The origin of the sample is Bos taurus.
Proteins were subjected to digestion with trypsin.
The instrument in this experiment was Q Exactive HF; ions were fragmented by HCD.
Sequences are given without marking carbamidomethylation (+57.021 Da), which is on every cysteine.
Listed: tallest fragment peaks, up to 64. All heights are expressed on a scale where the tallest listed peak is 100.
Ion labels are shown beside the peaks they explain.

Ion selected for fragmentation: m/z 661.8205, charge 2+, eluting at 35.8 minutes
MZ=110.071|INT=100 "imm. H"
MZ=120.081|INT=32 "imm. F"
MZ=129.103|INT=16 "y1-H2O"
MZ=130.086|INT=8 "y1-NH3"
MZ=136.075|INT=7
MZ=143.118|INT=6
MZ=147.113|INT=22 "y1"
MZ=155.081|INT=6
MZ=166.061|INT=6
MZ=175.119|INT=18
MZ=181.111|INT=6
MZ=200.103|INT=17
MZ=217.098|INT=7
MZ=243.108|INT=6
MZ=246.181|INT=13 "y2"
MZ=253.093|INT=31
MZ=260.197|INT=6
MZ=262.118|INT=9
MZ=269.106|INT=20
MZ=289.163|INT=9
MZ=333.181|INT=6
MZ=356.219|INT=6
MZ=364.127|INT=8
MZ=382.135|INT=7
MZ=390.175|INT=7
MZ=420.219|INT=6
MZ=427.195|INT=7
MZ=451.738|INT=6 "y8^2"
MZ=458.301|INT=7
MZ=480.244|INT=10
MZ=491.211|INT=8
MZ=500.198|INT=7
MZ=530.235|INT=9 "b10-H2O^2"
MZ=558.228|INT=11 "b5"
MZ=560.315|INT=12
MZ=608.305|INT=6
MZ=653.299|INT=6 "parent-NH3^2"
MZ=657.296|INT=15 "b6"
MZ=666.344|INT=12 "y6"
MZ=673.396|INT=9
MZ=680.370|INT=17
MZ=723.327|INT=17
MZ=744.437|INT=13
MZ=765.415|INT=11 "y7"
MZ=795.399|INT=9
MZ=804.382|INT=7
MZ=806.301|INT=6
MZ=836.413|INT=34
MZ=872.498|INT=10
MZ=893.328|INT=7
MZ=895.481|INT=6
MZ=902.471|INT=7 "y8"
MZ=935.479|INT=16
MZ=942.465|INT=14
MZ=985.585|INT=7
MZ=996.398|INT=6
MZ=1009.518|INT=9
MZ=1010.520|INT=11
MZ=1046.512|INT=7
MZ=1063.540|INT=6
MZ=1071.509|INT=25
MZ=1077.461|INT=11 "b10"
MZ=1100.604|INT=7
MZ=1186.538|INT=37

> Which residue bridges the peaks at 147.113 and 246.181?
The match is valine (V): gap 99.068, residue mass 99.068.

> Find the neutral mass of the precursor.
1321.626 Da, where the mass equals 2 times (m/z − 1.00728).

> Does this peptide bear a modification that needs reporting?
Negative.

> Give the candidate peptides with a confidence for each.
SGFEHVFSGEVK
Confidence: near certain
Next best: -

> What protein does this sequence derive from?
Uridylate-specific endoribonuclease (ENDOU, A6QLQ8), residues 283 to 294.

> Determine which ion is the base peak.
Peak at m/z 110.071, assigned imm. H: the immonium ion of histidine.